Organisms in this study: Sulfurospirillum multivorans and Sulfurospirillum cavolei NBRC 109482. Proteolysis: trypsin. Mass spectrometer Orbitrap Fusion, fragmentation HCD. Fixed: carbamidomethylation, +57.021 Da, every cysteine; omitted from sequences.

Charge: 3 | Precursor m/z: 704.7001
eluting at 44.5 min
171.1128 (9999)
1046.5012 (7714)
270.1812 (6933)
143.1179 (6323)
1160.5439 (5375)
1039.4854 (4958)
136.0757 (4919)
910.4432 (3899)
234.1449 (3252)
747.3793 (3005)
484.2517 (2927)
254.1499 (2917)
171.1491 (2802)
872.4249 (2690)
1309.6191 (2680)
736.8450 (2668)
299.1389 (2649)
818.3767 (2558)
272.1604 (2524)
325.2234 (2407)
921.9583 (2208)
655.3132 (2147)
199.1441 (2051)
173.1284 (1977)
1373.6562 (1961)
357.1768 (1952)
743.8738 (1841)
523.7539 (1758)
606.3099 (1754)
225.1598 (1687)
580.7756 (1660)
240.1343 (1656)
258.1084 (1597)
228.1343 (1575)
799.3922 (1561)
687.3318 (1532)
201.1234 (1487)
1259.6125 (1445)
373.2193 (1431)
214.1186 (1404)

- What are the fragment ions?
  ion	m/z
y2+ +SK	234.1449
y5+ +KED	606.3099
y9+	1046.5012
y9++	523.7539
y10+ +N	1160.5439
y10++	580.7756
y11+ +V	1259.6125
y12+ +N	1373.6562
y12++	687.3318
y13++ +L	743.8738
y15++ +EQ	872.4249
y16++ +V	921.9583
b2+ +AV	171.1128
b3+ +V	270.1812
y14-NH3++	799.3922
a2+	143.1179
int VV-CO	171.1491
int VV	199.1441
int NV	214.1186
int LN	228.1343
int EQ	258.1084
int VEQ	357.1768

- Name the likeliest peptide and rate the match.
  * AVVVEQLNVNPDEVKEDSK	firm, 99%

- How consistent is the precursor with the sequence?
  The calculated value is m/z 704.6988, and the resulting error is +1.8 ppm.

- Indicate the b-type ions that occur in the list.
  b2 and b3.